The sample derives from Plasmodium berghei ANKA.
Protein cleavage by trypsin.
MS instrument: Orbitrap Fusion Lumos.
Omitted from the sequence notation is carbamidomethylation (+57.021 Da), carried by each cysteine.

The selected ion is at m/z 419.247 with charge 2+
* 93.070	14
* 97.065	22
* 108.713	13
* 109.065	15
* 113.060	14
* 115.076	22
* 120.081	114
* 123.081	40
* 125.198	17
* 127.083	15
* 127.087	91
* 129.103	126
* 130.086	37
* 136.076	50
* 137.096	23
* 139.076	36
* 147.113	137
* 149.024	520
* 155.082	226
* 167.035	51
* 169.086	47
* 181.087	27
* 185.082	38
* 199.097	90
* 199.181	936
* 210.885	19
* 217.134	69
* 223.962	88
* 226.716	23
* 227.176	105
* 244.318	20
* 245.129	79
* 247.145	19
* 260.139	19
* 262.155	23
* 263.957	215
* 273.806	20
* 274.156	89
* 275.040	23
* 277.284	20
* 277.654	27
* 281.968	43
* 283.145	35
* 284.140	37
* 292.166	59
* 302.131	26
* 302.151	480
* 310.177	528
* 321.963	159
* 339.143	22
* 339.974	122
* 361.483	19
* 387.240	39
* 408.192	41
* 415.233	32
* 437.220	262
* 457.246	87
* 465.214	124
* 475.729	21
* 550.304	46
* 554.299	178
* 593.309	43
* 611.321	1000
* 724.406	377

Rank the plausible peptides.
IIGPFYK
Probability correct: 99%

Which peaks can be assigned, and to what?
120.081 imm(F); 127.087 GP-CO internal; 129.103 y(1)-H2O; 130.086 y(1)-NH3; 136.076 imm(Y); 147.113 y(1); 155.082 GP internal; 199.181 a(2); 217.134 PF-CO internal; 227.176 b(2); 245.129 PF internal; 277.654 y(4)++; 292.166 y(2)-H2O; 302.151 GPF internal; 310.177 y(2); 408.192 PFY internal; 415.233 IGPF internal; 457.246 y(3); 465.214 GPFY internal; 554.299 y(4); 611.321 y(5); 724.406 y(6)

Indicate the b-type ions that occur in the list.
b2.

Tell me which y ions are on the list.
y1, y2, y3, y4, y5 and y6.